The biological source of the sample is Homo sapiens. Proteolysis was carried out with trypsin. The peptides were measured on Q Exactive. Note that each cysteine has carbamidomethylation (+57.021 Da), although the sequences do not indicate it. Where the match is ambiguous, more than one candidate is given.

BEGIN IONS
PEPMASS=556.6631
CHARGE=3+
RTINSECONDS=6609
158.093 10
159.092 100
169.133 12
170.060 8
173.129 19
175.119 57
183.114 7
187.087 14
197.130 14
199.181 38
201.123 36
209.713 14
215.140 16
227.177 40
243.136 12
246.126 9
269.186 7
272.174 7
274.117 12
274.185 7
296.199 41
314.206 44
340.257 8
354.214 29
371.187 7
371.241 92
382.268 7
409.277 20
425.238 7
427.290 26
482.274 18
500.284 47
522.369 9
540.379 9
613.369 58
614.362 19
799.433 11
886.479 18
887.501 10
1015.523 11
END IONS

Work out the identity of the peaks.
175.119 is y1 +R | 274.185 is y2 +V | 371.241 is y3 +P | 500.284 is y4 +E | 613.369 is y5 +L | 799.433 is y6 +W | 886.479 is y7 +S | 1015.523 is y8 +E | 201.123 is b2 +IS | 314.206 is b3 +L | 427.290 is b4 +L | 540.379 is b5 +L | 158.093 is y1-NH3 | 354.214 is y3-NH3 | 482.274 is y4-H2O | 183.114 is b2-H2O | 296.199 is b3-H2O | 409.277 is b4-H2O | 522.369 is b5-H2O | 173.129 is a2 | 169.133 is int. PV-CO | 197.130 is int. PV | 199.181 is int. LL-CO | 215.140 is int. IE-CO | 227.177 is int. LL | 243.136 is int. IE | 246.126 is int. SW-CO | 274.117 is int. SW | 159.092 is W immonium

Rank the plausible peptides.
ISLLLIESWLEPVR (very high)

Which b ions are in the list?
b2, b3, b4 and b5.

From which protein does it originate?
Chorionic somatomammotropin hormone 1 (CSH1, P0DML2), residues 104 to 117; number of other genes with the same peptide: 1.

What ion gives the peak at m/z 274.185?
m/z 274.185 is assigned as y2, that is, the last 2 residues (VR), charge 1+.

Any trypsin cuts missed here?
There are none.